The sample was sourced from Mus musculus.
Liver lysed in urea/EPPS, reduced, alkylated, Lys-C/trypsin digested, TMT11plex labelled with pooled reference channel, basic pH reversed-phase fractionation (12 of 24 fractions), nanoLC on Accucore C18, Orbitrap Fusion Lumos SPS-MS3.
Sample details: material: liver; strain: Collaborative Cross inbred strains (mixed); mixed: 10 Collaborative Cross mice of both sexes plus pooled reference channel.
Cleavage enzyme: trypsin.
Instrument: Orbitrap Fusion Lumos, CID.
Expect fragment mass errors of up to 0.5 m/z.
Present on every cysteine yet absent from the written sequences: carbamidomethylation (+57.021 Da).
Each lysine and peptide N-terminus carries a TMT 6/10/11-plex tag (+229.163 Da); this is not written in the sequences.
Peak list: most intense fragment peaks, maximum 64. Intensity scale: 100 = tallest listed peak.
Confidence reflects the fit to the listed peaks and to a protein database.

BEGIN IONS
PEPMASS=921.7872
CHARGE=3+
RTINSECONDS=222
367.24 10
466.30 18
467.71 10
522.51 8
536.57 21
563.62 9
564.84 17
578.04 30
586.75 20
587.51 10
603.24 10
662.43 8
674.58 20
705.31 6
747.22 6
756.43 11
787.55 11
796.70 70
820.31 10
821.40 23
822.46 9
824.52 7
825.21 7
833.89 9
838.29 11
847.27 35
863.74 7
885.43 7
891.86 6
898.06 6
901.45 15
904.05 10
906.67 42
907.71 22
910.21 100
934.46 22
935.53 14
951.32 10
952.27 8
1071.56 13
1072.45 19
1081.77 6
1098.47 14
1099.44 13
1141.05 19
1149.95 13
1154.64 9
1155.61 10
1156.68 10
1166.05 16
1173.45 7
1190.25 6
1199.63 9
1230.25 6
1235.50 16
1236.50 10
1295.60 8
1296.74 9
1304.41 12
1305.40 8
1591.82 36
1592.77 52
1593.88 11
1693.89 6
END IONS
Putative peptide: HVHAFIHTPTGTHFCEVEQMR [99%]
Mods: only the fixed ones
Calculated mass: 2762.3372 Da
Error: +0.9 ppm
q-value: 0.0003
Protein: Uricase (Uox, P25688)
Residues: 127-147
Protein's organism: Mus musculus
Precursor neutral mass: 2762.340 Da
Order not shown by the fragments: A4-F5, P9-T12, C15-E16, V17-E18
Peak labels:
mz,ion
367.24,b1
466.30,b2
467.71,b6 2+
536.57,b7 2+
586.75,b8 2+
603.24,b3
662.43,y5
705.31,b11-H2O 2+
787.55,y13-H2O 2+
796.70,y13 2+
820.31,b19 3+
821.40,b5
822.46,b5 13C
824.52,b13-H2O 2+
833.89,b13 2+
847.27,y14 2+
863.74,b20 3+
898.06,b14-H2O 2+
906.67,b14 2+ or y15-H2O 2+
934.46,b6
935.53,b6 13C
951.32,y7
1071.56,b7
1072.45,y18-NH3 2+ or y18-H2O 2+
1098.47,y8
1149.95,y19 2+
1154.64,b8-H2O
1166.05,b18 2+
1190.25,y20-H2O 2+
1235.50,y9
1236.50,y9 13C
1295.60,b20 2+
1591.82,y13